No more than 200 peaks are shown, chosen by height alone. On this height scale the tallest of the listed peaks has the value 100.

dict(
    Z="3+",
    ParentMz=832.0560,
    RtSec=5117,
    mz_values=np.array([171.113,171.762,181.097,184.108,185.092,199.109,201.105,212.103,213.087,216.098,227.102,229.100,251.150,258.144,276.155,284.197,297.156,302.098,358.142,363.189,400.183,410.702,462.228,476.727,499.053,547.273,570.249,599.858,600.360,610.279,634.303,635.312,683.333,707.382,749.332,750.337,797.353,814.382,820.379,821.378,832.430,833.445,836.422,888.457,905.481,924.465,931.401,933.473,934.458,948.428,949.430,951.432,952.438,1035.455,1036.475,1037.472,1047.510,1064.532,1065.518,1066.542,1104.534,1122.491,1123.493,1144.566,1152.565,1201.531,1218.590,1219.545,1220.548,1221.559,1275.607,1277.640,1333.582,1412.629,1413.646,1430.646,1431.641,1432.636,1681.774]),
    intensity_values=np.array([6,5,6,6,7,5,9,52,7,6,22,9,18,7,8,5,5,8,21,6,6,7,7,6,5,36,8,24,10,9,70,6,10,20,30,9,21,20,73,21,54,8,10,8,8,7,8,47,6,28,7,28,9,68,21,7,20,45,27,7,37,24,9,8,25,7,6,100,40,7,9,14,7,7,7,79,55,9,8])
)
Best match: MPETNQLHLPNPSSQADSPSSEK (confidence 99%)
Modified residues: none
Theoretical neutral mass: 2493.1442 Da
Mass error: +0.8 ppm
Source protein: LIM and calponin homology domains-containing protein 1 (Limch1, Q3UH68)
Observed mass: 2493.146 Da
Ion assignments: internal PN-CO at 184.108, internal PS at 185.092, internal PE-CO at 199.109, a(2) at 201.105, internal PN at 212.103, internal TN at 216.098, internal PE at 227.102, b(2) at 229.100, internal LH at 251.150, y(2)-H2O at 258.144, y(2) at 276.155, b(3) at 358.142, y(3) at 363.189, internal PSSQ at 400.183, y(5) at 547.273, internal PETNQ at 570.249, y(12)²⁺ at 610.279, y(6) at 634.303, internal PETNQL at 683.333, y(7) at 749.332, y(7)+i at 750.337, b(7)-NH3 at 797.353, b(7) at 814.382, y(8) at 820.379, y(8)+i at 821.378, y(9)-NH3 at 931.401, y(9) at 948.428, y(9)+i at 949.430, b(8) at 951.432, b(8)+i at 952.438, y(10) at 1035.455, b(9)-NH3 at 1047.510, b(9) at 1064.532, y(11) at 1122.491, y(11)+i at 1123.493, b(10)-NH3 at 1144.566, y(12)-H2O at 1201.531, y(12) at 1219.545, y(12)+i at 1220.548, y(12)+2i at 1221.559, b(11) at 1275.607, y(13) at 1333.582, y(14)-H2O at 1412.629, y(14) at 1430.646, y(14)+i at 1431.641, y(14)+2i at 1432.636

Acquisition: Sample origin: Mus musculus. Recorded for this sample: material: whole brain lysate immunoprecipitate; treatment: control IgG IP; extract: gel plug in-gel tryptic digest. The proteins had been digested by trypsin. For these measurements the instrument was Q Exactive Plus.